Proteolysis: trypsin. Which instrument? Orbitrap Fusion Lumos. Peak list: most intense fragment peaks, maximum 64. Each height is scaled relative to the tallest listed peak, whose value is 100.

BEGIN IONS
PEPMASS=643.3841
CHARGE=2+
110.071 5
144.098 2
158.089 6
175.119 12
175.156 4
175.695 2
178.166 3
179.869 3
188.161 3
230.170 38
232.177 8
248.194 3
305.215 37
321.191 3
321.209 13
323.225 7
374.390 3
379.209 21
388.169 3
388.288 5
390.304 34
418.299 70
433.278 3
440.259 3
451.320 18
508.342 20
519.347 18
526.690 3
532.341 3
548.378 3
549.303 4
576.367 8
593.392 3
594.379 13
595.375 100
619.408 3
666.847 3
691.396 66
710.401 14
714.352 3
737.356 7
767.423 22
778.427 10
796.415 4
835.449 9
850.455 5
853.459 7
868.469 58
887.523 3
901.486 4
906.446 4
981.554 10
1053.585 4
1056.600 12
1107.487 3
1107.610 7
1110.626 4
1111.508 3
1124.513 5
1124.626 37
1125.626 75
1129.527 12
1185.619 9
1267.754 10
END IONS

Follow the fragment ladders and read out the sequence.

Precursor at m/z 643.3841 and 2+, hence neutral mass 1284.754 Da.

y ladder as read from the C-terminus, with water plus a proton (19.018) as the base:
y1 451.320: +432.302 = K(+304.21)
y2 508.342: +57.022 = G
y3 595.375: +87.033 = S
y4 710.401: +115.026 = perhaps D
y5 767.423: +57.022 = G
y6 868.469: +101.046 = T
Difference between MH+ and the last y ion: 417.29 = L/I with the terminal +304.21

b ladder, starting at 1.007 for a proton, read from the N-terminus:
b1 418.299: +417.292 = L/I with the terminal +304.21
b2 519.347: +101.048 = T
b3 576.367: +57.020 = G
b4 691.396: +115.029 = perhaps D
b5 778.427: +87.031 = S
b6 835.449: +57.022 = G
MH+ minus water minus the last b ion: 432.30 = K(+304.21)

Putting the steps together: [+304.2071]-LTG[115.029]SGK[+304.2071]. This is not a full sequence. Any L could be I.

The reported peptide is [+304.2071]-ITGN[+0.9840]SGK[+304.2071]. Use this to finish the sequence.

N[+0.9840] weighs 115.027, for the gap of 115.029.
Whole peptide: calculated 1284.753 Da, measured 1284.754.

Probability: 0.99
Assigned peaks: y(1) (451.320); y(2) (508.342); y(3) (595.375); y(4) (710.401); y(5) (767.423); y(6) (868.469); b(1) (418.299); b(2) (519.347); b(3) (576.367); b(4) (691.396); b(5) (778.427); b(6) (835.449); y(6)-18 (850.455); a(1) (390.304); a(3) (548.378); cleaved tag (305.215)